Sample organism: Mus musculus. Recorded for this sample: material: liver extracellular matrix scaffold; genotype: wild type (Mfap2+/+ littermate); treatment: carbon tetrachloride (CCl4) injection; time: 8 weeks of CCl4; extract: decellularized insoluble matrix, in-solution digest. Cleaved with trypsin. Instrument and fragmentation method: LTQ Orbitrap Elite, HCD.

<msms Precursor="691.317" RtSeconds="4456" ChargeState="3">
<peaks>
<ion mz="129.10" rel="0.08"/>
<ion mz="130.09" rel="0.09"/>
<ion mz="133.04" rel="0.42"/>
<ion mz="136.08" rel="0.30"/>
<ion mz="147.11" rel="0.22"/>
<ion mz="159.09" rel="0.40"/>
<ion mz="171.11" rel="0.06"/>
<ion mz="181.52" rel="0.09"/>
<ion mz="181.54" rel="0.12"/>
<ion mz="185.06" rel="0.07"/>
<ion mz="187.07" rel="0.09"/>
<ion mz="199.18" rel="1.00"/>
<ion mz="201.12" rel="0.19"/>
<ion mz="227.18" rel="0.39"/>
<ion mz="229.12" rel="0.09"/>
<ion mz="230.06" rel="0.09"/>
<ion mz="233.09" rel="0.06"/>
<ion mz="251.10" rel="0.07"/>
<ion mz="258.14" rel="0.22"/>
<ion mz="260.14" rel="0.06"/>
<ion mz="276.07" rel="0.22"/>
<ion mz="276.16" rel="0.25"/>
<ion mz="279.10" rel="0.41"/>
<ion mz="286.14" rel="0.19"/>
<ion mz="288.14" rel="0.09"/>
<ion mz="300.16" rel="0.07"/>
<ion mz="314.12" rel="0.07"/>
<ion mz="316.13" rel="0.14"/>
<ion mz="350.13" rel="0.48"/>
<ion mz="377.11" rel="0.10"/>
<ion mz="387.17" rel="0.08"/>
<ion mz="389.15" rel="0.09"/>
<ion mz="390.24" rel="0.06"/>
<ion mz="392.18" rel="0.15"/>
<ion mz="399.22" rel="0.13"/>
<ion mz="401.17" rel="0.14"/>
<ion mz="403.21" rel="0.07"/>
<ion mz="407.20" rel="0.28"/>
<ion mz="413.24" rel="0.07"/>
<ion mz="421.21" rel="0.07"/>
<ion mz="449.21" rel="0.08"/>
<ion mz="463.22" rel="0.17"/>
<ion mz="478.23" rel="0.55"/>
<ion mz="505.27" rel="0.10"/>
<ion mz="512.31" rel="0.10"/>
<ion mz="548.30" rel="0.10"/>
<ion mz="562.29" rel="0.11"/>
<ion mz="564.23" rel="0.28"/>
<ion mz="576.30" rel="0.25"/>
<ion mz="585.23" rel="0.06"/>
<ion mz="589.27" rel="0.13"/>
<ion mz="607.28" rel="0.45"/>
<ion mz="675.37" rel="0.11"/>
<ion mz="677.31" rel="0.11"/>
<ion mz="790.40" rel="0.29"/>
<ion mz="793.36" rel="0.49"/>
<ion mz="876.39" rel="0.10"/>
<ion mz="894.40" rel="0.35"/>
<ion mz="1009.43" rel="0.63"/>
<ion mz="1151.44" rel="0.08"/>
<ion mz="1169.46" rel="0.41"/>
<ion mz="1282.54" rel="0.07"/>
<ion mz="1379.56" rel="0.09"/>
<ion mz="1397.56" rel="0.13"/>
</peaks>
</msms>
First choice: LIYDAVDIC[Carbamidomethyl]DTWEAMEK
Estimated probability: 99%
Theoretical neutral mass: 2070.9278 Da
Cleavages seen: 15 of 16
Protein: Estradiol 17 beta-dehydrogenase 5 (Akr1c6, P70694)
Protein positions: 137-153
Observed mass: 2070.929 Da
Peaks accounted for: [(147.11, "y1"), (276.16, "y2"), (407.20, "y3"), (478.23, "y4"), (607.28, "y5"), (793.36, "y6"), (894.40, "y7"), (1009.43, "y8"), (1169.46, "y9"), (585.23, "y9^2+"), (1282.54, "y10"), (1397.56, "y11"), (227.18, "b2"), (390.24, "b3"), (505.27, "b4"), (576.30, "b5"), (675.37, "b6"), (790.40, "b7"), (129.10, "y1-H2O"), (130.09, "y1-NH3"), (258.14, "y2-H2O"), (589.27, "y5-H2O"), (876.39, "y7-H2O"), (1151.44, "y9-H2O"), (1379.56, "y11-H2O"), (199.18, "a2"), (548.30, "a5"), (171.11, "AV internal"), (187.07, "DA internal"), (201.12, "DI-CO internal"), (229.12, "DI internal"), (251.10, "YD-CO internal"), (260.14, "TW-CO internal"), (276.07, "C[Carbamidomethyl]D internal"), (279.10, "YD internal"), (286.14, "DAV internal"), (288.14, "TW internal"), (316.13, "WE internal"), (350.13, "YDA internal"), (377.11, "C[Carbamidomethyl]DT internal"), (387.17, "WEA internal"), (392.18, "IYD internal"), (399.22, "AVDI internal"), (401.17, "DAVD internal"), (463.22, "IYDA internal"), (133.04, "imm C(cam)"), (136.08, "imm Y"), (159.09, "imm W")]